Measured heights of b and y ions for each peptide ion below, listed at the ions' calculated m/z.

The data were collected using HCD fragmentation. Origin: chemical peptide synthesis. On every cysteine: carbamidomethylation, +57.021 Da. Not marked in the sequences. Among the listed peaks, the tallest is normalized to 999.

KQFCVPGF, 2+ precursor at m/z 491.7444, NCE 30
166.086  170 (y1),
223.108  40 (y2),
257.161  30 (b2),
282.634  20 (b4²⁺),
320.160  999 (y3),
332.168  10 (b5²⁺),
404.229  40 (b3),
419.229  40 (y4),
564.260  80 (b4),
663.328  440 (b5),
817.403  80 (b7)

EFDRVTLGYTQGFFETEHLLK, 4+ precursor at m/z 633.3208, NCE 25
147.113  84 (y1),
187.144  42 (y3²⁺),
260.197  63 (y2),
277.118  21 (b2),
370.719  11 (y6²⁺),
373.281  21 (y3),
374.685  21 (b6²⁺),
435.240  21 (y7²⁺),
459.738  21 (b8²⁺),
483.917  147 (y12³⁺),
508.774  105 (y8²⁺),
510.340  53 (y4),
538.272  105 (y13³⁺),
541.269  11 (b9²⁺),
582.308  53 (y9²⁺),
591.793  53 (b10²⁺),
594.974  116 (y15³⁺),
610.819  505 (y10²⁺),
639.382  21 (y5),
647.315  53 (b5),
674.848  326 (y11²⁺),
684.333  53 (b12²⁺),
713.713  11 (y18³⁺),
725.372  747 (y12²⁺),
740.430  147 (y6),
748.362  158 (b6),
752.055  137 (y19³⁺),
801.078  21 (y20³⁺),
806.904  294 (y13²⁺),
835.415  999 (y14²⁺),
861.446  74 (b7),
869.473  168 (y7),
891.957  273 (y15²⁺),
918.468  126 (b8),
942.481  21 (y16²⁺),
1016.541  210 (y8),
1081.531  74 (b9),
1163.609  32 (y9),
1220.631  168 (y10),
1348.690  21 (y11)

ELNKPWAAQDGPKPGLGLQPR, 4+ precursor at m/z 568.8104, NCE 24
200.619  10 (y3²⁺),
243.134  50 (b2),
257.161  20 (y4²⁺),
272.172  130 (y2),
285.672  30 (y5²⁺),
400.230  170 (y3),
412.235  10 (y12³⁺),
419.251  40 (y8²⁺),
420.224  20 (b7²⁺),
454.921  100 (y13³⁺),
455.743  20 (b8²⁺),
478.600  80 (y14³⁺),
502.279  10 (y15³⁺),
513.314  40 (y4),
531.825  90 (y10²⁺),
560.335  480 (y11²⁺),
564.306  60 (y16³⁺),
570.336  140 (y5),
596.657  120 (y17³⁺),
617.849  999 (y12²⁺),
639.355  60 (y18³⁺),
677.369  230 (y19³⁺),
681.878  569 (y13²⁺),
715.064  30 (y20³⁺),
717.397  280 (y14²⁺),
740.441  10 (y7),
752.915  80 (y15²⁺),
768.404  20 (b6),
837.494  100 (y8),
839.441  30 (b7),
880.460  20 (b17²⁺),
894.481  100 (y17²⁺),
910.478  20 (b8)

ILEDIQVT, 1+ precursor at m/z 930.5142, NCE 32
120.066  80 (y1),
219.134  10 (y2),
227.175  500 (b2),
347.193  50 (y3),
356.218  130 (b3),
471.245  999 (b4),
584.329  160 (b5),
712.388  110 (b6),
811.456  40 (b7)

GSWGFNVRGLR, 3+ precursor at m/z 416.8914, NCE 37
145.061  60 (b2),
175.119  260 (y1),
288.203  20 (y2),
300.701  30 (y5²⁺),
345.224  140 (y3),
357.722  50 (y6²⁺),
431.256  120 (y7²⁺),
459.767  999 (y8²⁺),
552.807  180 (y9²⁺)